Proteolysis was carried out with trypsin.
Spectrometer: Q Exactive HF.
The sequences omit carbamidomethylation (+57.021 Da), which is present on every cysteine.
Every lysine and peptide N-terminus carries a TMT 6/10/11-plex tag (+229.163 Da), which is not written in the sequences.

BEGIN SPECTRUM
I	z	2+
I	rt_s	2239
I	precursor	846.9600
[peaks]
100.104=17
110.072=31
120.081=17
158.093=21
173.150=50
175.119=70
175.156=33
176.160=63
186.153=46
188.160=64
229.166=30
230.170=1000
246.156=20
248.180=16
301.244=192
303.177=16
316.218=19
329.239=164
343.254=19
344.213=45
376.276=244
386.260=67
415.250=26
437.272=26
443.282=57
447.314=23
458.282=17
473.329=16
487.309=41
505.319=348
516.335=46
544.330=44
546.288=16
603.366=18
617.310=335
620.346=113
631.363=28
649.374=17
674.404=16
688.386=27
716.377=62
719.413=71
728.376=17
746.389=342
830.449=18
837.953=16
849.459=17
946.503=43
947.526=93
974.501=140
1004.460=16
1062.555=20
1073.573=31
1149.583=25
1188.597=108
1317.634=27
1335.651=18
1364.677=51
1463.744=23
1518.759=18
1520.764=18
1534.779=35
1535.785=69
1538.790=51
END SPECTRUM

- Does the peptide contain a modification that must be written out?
  Yes. To report: deamidation on N10.

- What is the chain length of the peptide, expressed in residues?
  The peptide has 12 residues.

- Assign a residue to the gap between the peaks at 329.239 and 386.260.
  Delta = 57.021; match: glycine (G) (residue mass 57.021).

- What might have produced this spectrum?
  VGGTSDVEVN(deam)EK (99%)

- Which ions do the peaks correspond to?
  376.276	y1
505.319	y2
620.346	y3
719.413	y4
947.526	y6
1062.555	y7
1149.583	y8
1364.677	y11
329.239	b1
386.260	b2
443.282	b3
544.330	b4
631.363	b5
746.389	b6
974.501	b8
1073.573	b9
1188.597	b10
1317.634	b11
487.309	y2-H2O
830.449	y5-H2O
617.310	y9-NH3^2
728.376	b6-H2O
301.244	a1
516.335	a4
603.366	a5
946.503	a8
837.953	p-H2O^2
230.170	tag ion

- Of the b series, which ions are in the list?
  b1, b2, b3, b4, b5, b6, b8, b9, b10 and b11.

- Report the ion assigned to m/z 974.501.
  m/z 974.501 is due to b8, that is, the first 8 residues (VGGTSDVE), charge 1+.

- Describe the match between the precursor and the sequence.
  The calculated m/z equals 846.9564; accordingly, the error equals +4.2 ppm.